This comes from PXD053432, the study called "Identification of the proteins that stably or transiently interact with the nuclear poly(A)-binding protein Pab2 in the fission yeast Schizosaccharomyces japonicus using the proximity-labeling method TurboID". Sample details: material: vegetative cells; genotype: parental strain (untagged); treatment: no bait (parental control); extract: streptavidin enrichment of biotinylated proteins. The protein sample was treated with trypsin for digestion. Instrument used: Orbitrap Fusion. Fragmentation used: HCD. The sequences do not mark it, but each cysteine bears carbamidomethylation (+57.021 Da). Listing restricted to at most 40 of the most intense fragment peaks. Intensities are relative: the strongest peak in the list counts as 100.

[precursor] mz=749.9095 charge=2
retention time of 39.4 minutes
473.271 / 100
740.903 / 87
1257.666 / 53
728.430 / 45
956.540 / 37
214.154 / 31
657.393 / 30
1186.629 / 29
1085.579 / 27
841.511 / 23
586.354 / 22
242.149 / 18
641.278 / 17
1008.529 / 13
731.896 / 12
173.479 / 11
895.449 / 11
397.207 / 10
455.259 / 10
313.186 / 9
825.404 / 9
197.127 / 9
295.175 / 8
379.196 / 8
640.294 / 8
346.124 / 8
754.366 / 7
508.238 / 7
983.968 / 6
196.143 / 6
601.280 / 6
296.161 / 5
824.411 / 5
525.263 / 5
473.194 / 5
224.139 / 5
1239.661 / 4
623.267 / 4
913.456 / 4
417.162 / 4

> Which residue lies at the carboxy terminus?
Lysine, symbol K.

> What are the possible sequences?
1. QIATEDLAALPGTAK	0.99

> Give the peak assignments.
473.271 y5, 586.354 y6, 657.393 y7, 728.430 y8, 841.511 y9, 956.540 y10, 1085.579 y11, 1186.629 y12, 1257.666 y13, 242.149 b2, 313.186 b3, 913.456 b9, 455.259 y5-H2O, 1239.661 y13-H2O, 224.139 b2-H2O, 295.175 b3-H2O, 296.161 b3-NH3, 397.207 b4-NH3, 525.263 b5-H2O, 640.294 b6-H2O, 641.278 b6-NH3, 754.366 b7-NH3, 824.411 b8-H2O, 825.404 b8-NH3, 895.449 b9-H2O, 1008.529 b10-H2O, 214.154 a2, 740.903 prec-H2O^2, 346.124 int TED, 417.162 int ATED

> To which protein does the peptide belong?
Translation elongation factor EF-1 beta subunit (tef5, B6K2M6), residues 59 to 73.

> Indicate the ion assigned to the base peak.
The annotation at m/z 473.271 is y5, which stands for the last 5 residues (PGTAK), charge 1+.